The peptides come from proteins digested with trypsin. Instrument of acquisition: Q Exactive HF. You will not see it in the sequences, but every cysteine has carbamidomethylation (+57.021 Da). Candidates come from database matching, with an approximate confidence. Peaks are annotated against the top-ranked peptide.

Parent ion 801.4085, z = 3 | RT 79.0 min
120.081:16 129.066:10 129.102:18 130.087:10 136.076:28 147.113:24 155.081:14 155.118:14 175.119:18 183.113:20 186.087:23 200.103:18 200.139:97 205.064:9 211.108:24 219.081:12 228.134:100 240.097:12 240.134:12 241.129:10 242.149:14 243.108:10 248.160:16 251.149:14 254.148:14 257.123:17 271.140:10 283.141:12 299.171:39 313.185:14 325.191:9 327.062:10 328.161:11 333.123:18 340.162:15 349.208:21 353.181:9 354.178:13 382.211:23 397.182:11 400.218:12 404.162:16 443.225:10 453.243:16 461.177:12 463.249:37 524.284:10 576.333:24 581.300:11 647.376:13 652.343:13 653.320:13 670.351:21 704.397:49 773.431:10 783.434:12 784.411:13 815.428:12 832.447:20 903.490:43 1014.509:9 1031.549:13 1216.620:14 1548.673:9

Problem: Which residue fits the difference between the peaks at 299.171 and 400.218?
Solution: The two peaks differ by 101.047; this matches threonine (T), residue mass 101.048.

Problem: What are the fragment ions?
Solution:
| m/z | ion |
|---|---|
| 129.066 | AG internal |
| 129.102 | y1-H2O |
| 130.087 | y1-NH3 |
| 147.113 | y1 |
| 186.087 | GQ internal |
| 200.103 | QA internal |
| 200.139 | a2 |
| 205.064 | GM(ox) internal |
| 211.108 | b2-NH3 |
| 219.081 | M(ox)A internal |
| 228.134 | b2 |
| 242.149 | GAI internal |
| 248.160 | y2 |
| 257.123 | QQ internal |
| 271.140 | AAGA internal |
| 299.171 | b3 |
| 313.185 | AGAI internal |
| 328.161 | QQA internal |
| 333.123 | AGGM(ox) internal |
| 349.208 | y3 |
| 382.211 | b4-H2O |
| 400.218 | b4 |
| 404.162 | M(ox)AGQ internal |
| 453.243 | b5-H2O |
| 463.249 | y4 |
| 524.284 | b6-H2O |
| 576.333 | y5 |
| 581.300 | b7-H2O |
| 647.376 | y6 |
| 652.343 | b8-H2O |
| 653.320 | b8-NH3 |
| 670.351 | b8 |
| 704.397 | y7 |
| 783.434 | b9 |
| 815.428 | y8-NH3 |
| 832.447 | y8 |
| 903.490 | y9 |
| 1014.509 | y10-NH3 |
| 1031.549 | y10 |
| 1216.620 | y12 |

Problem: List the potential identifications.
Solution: {"NLATAAGAIAGGM(ox)AGQQAQGALNTTK": 0.99}

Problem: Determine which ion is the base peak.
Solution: The ion b2 accounts for m/z 228.134: the first 2 residues (NL), charge 1+.

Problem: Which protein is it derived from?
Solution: Outer membrane lipoprotein (slyB, B4EWL9, Proteus mirabilis), residues 85 to 110.

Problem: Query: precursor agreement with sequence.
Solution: theoretical_mz=801.4079; error=+0.7 ppm.

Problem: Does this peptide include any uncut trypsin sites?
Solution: Missed cleavages: none.